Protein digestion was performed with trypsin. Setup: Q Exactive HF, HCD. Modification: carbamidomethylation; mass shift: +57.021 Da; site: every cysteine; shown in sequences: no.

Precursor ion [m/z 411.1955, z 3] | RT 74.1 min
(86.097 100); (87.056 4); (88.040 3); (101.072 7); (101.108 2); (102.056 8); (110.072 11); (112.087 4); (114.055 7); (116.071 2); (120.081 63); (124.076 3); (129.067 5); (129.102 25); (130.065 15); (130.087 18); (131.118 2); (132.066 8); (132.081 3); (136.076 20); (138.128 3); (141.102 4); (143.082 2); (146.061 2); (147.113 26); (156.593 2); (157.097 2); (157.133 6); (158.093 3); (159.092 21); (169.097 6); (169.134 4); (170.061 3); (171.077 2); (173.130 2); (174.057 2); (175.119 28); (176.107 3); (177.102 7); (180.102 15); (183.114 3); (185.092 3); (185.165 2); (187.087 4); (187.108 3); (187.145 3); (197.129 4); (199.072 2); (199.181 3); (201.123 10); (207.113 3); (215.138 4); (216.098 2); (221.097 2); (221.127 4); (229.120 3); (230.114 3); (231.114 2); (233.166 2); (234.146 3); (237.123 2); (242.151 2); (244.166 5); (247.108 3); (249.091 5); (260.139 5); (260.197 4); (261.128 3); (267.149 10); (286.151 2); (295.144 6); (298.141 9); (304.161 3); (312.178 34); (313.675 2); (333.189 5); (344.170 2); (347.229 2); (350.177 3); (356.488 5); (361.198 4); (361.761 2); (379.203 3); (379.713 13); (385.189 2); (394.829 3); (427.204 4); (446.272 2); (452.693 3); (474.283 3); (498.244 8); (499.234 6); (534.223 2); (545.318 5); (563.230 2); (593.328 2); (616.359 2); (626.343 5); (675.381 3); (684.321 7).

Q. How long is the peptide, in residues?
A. Residues: 9.

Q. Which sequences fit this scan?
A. IM(ox)TWWADHR
Confidence in the match: confident, 98%

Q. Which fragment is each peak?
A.
mz,ion
175.119,y1 +R
312.178,y2 +H
156.593,y2^2
427.204,y3 +D
498.244,y4 +A
684.321,y5 +W
261.128,b2 +IM(ox)
158.093,y1-NH3
197.129,b2-CH4SO
86.097,imm(L/I)
88.040,imm(D)
110.072,imm(H)
112.087,imm(R-NH3)
159.092,imm(W)

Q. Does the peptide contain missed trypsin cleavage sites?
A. None were missed.

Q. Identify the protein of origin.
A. Moesin/ezrin/radixin homolog 1 (erm-1, G5EGU8, Caenorhabditis elegans), residues 173 to 181.